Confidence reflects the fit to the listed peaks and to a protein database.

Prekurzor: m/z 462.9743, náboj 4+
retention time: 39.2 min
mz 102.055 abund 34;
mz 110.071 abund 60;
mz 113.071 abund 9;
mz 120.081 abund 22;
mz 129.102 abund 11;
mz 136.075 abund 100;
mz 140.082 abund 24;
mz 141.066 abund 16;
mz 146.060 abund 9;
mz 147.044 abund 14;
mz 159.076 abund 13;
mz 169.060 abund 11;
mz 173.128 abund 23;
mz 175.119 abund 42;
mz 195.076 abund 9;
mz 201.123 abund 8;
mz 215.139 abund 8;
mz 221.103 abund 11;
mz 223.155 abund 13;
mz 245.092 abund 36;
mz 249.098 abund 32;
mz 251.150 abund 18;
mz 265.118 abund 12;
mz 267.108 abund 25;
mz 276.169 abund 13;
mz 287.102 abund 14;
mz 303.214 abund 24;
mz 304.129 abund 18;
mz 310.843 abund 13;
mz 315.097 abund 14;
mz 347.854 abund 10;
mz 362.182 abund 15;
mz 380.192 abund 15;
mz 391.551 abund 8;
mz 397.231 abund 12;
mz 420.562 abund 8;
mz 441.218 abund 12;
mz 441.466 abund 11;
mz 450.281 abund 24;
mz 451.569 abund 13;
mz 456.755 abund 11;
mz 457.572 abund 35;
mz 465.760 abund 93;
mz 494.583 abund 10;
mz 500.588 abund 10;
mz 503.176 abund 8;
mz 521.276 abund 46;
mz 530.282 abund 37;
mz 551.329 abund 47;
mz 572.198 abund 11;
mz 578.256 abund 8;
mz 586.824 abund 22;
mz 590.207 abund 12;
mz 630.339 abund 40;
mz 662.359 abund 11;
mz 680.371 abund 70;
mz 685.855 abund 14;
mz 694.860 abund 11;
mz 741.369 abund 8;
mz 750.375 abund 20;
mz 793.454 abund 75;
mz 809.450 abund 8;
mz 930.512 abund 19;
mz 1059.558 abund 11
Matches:
- N[-17.0265]AYEESLEHLETFKR, probability 0.70
- something unlisted, probability 0.30
Observed mass: 1847.868 Da
Fragment ions:
mz 102.055 abund 34 immonium E;
mz 110.071 abund 60 immonium H;
mz 113.071 abund 9 none;
mz 120.081 abund 22 immonium F;
mz 129.102 abund 11 none;
mz 136.075 abund 100 immonium Y;
mz 140.082 abund 24 none;
mz 141.066 abund 16 a2;
mz 146.060 abund 9 none;
mz 147.044 abund 14 none;
mz 159.076 abund 13 none;
mz 169.060 abund 11 b2;
mz 173.128 abund 23 int SL-CO;
mz 175.119 abund 42 y1;
mz 195.076 abund 9 none;
mz 201.123 abund 8 int SL;
mz 215.139 abund 8 none;
mz 221.103 abund 11 none;
mz 223.155 abund 13 int HL-CO;
mz 245.092 abund 36 none;
mz 249.098 abund 32 int EH-H2O;
mz 251.150 abund 18 int HL;
mz 265.118 abund 12 none;
mz 267.108 abund 25 int EH;
mz 276.169 abund 13 y4++;
mz 287.102 abund 14 none;
mz 303.214 abund 24 y2;
mz 304.129 abund 18 a3;
mz 310.843 abund 13 y7+++;
mz 315.097 abund 14 b3-NH3;
mz 347.854 abund 10 none;
mz 362.182 abund 15 none;
mz 380.192 abund 15 y12++++;
mz 391.551 abund 8 y9+++;
mz 397.231 abund 12 y6++;
mz 420.562 abund 8 y10+++;
mz 441.218 abund 12 none;
mz 441.466 abund 11 none;
mz 450.281 abund 24 y3;
mz 451.569 abund 13 none;
mz 456.755 abund 11 y7-H2O++;
mz 457.572 abund 35 none;
mz 465.760 abund 93 y7++;
mz 494.583 abund 10 none;
mz 500.588 abund 10 none;
mz 503.176 abund 8 none;
mz 521.276 abund 46 y8-H2O++;
mz 530.282 abund 37 y8++;
mz 551.329 abund 47 y4;
mz 572.198 abund 11 b5-H2O;
mz 578.256 abund 8 none;
mz 586.824 abund 22 y9++;
mz 590.207 abund 12 b5;
mz 630.339 abund 40 y10++;
mz 662.359 abund 11 y5-H2O;
mz 680.371 abund 70 y5;
mz 685.855 abund 14 y11-H2O++;
mz 694.860 abund 11 y11++;
mz 741.369 abund 8 none;
mz 750.375 abund 20 y12-H2O++;
mz 793.454 abund 75 y6;
mz 809.450 abund 8 none;
mz 930.512 abund 19 y7;
mz 1059.558 abund 11 y8

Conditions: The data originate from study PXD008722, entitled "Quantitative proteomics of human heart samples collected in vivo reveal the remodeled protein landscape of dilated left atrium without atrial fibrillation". The analysed material came from Homo sapiens. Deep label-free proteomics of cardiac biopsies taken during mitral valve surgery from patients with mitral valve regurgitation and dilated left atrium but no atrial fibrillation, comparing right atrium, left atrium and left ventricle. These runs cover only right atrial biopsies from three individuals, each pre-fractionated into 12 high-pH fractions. Experimental condition: material: right atrium biopsy; clinical group: mitral valve regurgitation; fraction: 9. Proteolysis was carried out with trypsin. Fragmentation by HCD; spectra measured on Q Exactive.